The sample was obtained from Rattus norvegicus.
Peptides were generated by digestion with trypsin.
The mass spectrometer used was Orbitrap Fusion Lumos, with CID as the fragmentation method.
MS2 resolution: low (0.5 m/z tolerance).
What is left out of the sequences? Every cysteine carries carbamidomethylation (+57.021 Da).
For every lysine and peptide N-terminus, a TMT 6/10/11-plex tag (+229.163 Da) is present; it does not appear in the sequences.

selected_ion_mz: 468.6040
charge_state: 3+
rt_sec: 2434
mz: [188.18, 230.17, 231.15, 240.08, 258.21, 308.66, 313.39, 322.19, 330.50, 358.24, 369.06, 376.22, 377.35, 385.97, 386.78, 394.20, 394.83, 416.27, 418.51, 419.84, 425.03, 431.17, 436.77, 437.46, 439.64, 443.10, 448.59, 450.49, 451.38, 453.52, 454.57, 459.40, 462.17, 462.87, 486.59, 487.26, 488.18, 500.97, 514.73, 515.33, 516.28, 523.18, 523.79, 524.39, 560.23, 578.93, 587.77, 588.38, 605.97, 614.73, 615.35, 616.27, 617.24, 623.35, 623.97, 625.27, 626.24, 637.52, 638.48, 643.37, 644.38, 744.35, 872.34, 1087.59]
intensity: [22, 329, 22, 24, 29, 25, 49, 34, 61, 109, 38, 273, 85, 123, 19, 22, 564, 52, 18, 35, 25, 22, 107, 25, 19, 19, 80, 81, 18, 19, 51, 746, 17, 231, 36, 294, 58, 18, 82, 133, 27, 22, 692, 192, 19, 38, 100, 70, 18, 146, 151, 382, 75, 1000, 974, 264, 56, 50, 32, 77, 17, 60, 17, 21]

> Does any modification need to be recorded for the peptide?
No modification to report.

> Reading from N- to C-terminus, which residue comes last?
K, that is, lysine.

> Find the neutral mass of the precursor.
Neutral mass = 3 × (m/z − 1.00728) = 1402.790 Da.

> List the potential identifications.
{"QEEQQRK": "99%"}

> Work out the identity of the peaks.
* 459.40 = y5++ or a2
* 523.79 = y6++
* 394.83 = y4++
* 616.27 = b3
* 487.26 = b2
* 376.22 = y1
* 462.87 = precursor-H2O+++
* 358.24 = b1
* 436.77 = b5++
* 377.35 = y1 iso1
* 514.73 = b6++ or y6-H2O++
* 450.49 = y5-H2O++
* 643.37 = y3-NH3
* 617.24 = b3 iso1
* 588.38 = a3
* 744.35 = b4
* 488.18 = b2 iso1
* 872.34 = b5
* 644.38 = y3-NH3 iso1

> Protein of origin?
Ribosome-binding protein 1 (Rrbp1, F1M853), residues 897 to 903.